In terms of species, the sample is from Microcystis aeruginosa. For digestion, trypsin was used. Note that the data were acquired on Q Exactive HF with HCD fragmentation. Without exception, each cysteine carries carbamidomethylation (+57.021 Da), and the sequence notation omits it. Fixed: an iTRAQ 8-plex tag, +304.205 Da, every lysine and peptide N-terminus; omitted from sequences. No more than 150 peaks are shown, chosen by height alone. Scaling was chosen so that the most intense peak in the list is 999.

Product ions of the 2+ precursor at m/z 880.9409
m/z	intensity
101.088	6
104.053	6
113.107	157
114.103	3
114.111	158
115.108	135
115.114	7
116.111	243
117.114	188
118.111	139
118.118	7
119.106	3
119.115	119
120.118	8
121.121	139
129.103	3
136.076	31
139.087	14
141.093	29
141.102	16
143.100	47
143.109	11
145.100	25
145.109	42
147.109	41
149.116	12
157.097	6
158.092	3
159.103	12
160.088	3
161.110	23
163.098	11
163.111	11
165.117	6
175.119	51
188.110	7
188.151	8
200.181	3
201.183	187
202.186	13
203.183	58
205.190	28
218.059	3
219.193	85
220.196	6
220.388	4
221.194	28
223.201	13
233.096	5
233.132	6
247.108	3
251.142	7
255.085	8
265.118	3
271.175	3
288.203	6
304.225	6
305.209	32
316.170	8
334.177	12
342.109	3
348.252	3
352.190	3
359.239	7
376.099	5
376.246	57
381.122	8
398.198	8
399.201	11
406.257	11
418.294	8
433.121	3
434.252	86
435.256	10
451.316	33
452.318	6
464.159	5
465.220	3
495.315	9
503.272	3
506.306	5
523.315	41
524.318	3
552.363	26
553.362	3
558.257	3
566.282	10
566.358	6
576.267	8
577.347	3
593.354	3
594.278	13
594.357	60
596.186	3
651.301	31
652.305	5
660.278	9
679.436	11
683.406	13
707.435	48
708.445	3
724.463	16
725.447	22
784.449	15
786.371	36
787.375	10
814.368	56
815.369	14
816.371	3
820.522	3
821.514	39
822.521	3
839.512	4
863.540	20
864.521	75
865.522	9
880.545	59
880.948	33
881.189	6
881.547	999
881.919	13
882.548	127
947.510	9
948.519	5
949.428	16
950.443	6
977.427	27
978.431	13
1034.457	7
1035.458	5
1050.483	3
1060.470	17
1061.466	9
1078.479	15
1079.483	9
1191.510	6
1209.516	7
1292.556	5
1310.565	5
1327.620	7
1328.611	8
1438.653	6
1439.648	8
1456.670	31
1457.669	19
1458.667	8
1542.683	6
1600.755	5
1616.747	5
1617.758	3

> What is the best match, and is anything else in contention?
* ECGYYTMTK 99%

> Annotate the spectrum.
104.053  imm. M
113.107  reporter
114.103  reporter
114.111  reporter
115.108  reporter
115.114  reporter
116.111  reporter
117.114  reporter
118.111  reporter
118.118  reporter
119.106  reporter
119.115  reporter
120.118  reporter
121.121  reporter
136.076  imm. Y
305.209  intact tag
381.122  CGY internal
406.257  a(1)
434.252  b(1)
435.256  b(1) M+1
451.316  y(1)
452.318  y(1) M+1
552.363  y(2)
553.362  y(2) M+1
566.282  a(2)
576.267  b(2)-H2O
594.278  b(2)
651.301  b(3)
652.305  b(3) M+1
683.406  y(3)
784.449  y(4)
786.371  a(4)
787.375  a(4) M+1
814.368  b(4)
815.369  b(4) M+1
816.371  b(4) M+2
947.510  y(5)
948.519  y(5) M+1
949.428  a(5)
977.427  b(5)
978.431  b(5) M+1
1050.483  a(6)
1060.470  b(6)-H2O
1061.466  b(6)-H2O M+1
1078.479  b(6)
1079.483  b(6) M+1
1191.510  b(7)-H2O
1209.516  b(7)
1292.556  b(8)-H2O
1310.565  b(8)
1327.620  y(8)

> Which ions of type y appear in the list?
y1, y2, y3, y4, y5 and y8.